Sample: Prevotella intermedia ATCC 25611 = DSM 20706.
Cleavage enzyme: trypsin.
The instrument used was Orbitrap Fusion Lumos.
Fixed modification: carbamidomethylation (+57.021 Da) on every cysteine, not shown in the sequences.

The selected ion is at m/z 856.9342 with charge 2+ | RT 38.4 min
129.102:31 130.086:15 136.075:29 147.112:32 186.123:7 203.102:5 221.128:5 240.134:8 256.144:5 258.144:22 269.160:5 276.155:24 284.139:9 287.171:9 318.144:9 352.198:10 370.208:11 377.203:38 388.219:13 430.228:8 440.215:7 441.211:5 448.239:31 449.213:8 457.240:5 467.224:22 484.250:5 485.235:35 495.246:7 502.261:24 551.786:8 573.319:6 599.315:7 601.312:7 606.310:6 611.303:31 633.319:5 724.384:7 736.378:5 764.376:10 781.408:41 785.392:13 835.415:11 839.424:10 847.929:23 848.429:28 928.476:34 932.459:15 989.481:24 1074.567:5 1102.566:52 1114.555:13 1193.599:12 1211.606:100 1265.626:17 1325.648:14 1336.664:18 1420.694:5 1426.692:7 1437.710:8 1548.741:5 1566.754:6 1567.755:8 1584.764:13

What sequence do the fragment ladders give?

Precursor (2+) at m/z 856.9342: neutral mass 1711.854 Da.

y-ion series, C-terminus onward, starting at 19.018 (water plus a proton):
y1 147.112: +128.094 = K
y2 276.155: +129.043 = E
y3 377.203: +101.048 = T
y4 448.239: +71.036 = A
y5 611.303: +163.064 = Y
y6 724.384: +113.081 = L/I
y7 781.408: +57.024 = G
y8 928.476: +147.068 = F
y9 1114.555: +186.079 = W
y10 1211.606: +97.051 = P
y11 1325.648: +114.042 = N
y12 1426.692: +101.044 = T
y14 1584.764: +158.072 = a gap that could be A + S, or G + T
Taking the last y ion from MH+ leaves 128.10 = K

b ladder as read from the N-terminus, with a proton (1.007) as the base:
b2 186.123: +185.116 = a gap that could be G + K
b3 287.171: +101.048 = T
b4 388.219: +101.048 = T
b5 502.261: +114.042 = N
b6 599.315: +97.054 = P
b7 785.392: +186.077 = W
b8 932.459: +147.067 = F
b9 989.481: +57.022 = G
b10 1102.566: +113.085 = L/I
b11 1265.626: +163.060 = Y
b12 1336.664: +71.038 = A
b13 1437.710: +101.046 = T
b14 1566.754: +129.044 = E
MH+ less water exceeds the last b ion by 128.10, corresponding to K

The complement of y 1584.764 lies 57.02 from b 186.123: G

Assigned peptide KGTTNPWFGLYATEK, theoretical mass 1711.857 Da. Note that the steps do not separate L from I.

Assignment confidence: almost certain
Assignments:
147.112 y1
276.155 y2
377.203 y3
448.239 y4
611.303 y5
724.384 y6
781.408 y7
928.476 y8
1114.555 y9
1211.606 y10
606.310 y10 2+
1325.648 y11
1426.692 y12
764.376 y13 2+
1584.764 y14
186.123 b2
287.171 b3
388.219 b4
502.261 b5
599.315 b6
785.392 b7
932.459 b8
989.481 b9
495.246 b9 2+
1102.566 b10
551.786 b10 2+
1265.626 b11
633.319 b11 2+
1336.664 b12
1437.710 b13
1566.754 b14
129.102 y1-H2O
130.086 y1-NH3
258.144 y2-H2O
430.228 y4-H2O
1193.599 y10-H2O
269.160 b3-H2O
370.208 b4-H2O
484.250 b5-H2O
485.235 b5-NH3
1420.694 b13-NH3
1548.741 b14-H2O
1074.567 a10
847.929 precursor-H2O 2+
848.429 precursor-NH3 2+
203.102 int. TT
256.144 int. PW-CO
284.139 int. PW
601.312 int. PWFGL
136.075 Imm-Y
1567.755 b14 isotope